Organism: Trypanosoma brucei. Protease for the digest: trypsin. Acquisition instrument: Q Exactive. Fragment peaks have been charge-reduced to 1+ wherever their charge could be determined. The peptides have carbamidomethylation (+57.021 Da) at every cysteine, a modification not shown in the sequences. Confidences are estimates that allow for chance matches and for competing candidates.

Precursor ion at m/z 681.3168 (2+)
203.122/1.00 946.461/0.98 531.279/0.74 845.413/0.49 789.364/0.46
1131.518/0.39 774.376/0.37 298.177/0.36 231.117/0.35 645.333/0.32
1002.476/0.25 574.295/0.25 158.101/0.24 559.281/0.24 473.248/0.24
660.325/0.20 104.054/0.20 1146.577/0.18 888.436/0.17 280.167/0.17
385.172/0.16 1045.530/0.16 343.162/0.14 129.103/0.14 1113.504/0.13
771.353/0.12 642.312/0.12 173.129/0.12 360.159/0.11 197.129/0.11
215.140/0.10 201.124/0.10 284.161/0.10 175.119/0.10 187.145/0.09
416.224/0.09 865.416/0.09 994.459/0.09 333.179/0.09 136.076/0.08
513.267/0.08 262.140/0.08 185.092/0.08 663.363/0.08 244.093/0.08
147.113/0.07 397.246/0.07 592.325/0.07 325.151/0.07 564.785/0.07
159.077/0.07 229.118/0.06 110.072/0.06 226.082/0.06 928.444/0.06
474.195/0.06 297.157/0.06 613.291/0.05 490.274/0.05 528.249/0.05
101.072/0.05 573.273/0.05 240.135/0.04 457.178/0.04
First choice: MVENVEEPTADK (confident, 99%)
Theoretical neutral mass: 1360.6180 Da
Share of listed intensity explained: 48%
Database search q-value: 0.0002
From protein: Heat shock protein, mitochondrial, putative (Tb11.02.0250, Q386P5)
Location: 742-753
Organism: Trypanosoma brucei
Precursor neutral mass: 1360.619 Da
Order not shown by the fragments: M1-V2, P8-T9
Marked peaks: 147.113 y1, 262.140 y2, 333.179 y3, 531.279 y5, 660.325 y6, 789.364 y7, 888.436 y8, 1002.476 y9, 1131.518 y10, 231.117 b2, 360.159 b3, 573.273 b5, 129.103 y1-H2O, 513.267 y5-H2O, 642.312 y6-H2O, 771.353 y7-H2O, 1113.504 y10-H2O, 457.178 b4-NH3, 203.122 a2, 201.124 internal VE-CO, 226.082 internal EN-H2O, 229.118 internal VE, 244.093 internal EN, 325.151 internal VEN-H2O, 343.162 internal VEN, 385.172 internal PTAD, 104.054 imm M